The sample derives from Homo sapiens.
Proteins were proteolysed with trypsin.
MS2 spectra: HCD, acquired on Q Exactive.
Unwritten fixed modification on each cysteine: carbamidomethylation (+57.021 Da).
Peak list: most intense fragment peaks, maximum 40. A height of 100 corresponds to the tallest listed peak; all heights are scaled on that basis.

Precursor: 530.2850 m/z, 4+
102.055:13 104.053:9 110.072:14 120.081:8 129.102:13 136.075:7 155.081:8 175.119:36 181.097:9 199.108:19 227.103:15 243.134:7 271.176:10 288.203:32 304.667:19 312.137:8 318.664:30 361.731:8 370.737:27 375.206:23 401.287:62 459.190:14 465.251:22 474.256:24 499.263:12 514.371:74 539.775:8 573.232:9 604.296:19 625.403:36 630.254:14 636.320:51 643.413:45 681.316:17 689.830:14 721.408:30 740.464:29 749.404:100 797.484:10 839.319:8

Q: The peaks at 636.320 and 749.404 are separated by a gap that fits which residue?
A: The gap equals 113.084 and corresponds to leucine or isoleucine (L/I), which has a residue mass of 113.084.

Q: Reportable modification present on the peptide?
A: Modifications to report: none.

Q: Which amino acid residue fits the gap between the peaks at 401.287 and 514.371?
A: Delta = 113.084; match: leucine or isoleucine (L/I) (residue mass 113.084).

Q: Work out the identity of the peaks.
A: 175.119 y1 | 288.203 y2 | 401.287 y3 | 514.371 y4 | 643.413 y5 | 740.464 y6 | 370.737 y6 2+ | 797.484 y7 | 499.263 b4 | 636.320 b5 | 318.664 b5 2+ | 749.404 b6 | 375.206 b6 2+ | 474.256 b8 2+ | 539.775 b9 2+ | 604.296 b10 2+ | 689.830 b12 2+ | 271.176 y2-NH3 | 625.403 y5-H2O | 361.731 y6-H2O 2+ | 465.251 b8-H2O 2+ | 681.316 b12-NH3 2+ | 721.408 a6 | 155.081 internal-GP | 181.097 internal-PT-H2O | 199.108 internal-PT | 227.103 internal-PE | 243.134 internal-EL | 459.190 internal-PTME | 573.232 internal-PTMEN | 630.254 internal-PTMENG | 102.055 immonium E | 104.053 immonium M | 110.072 immonium H

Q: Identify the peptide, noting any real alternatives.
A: DRNLHIPTMENGPELILR, probability 99%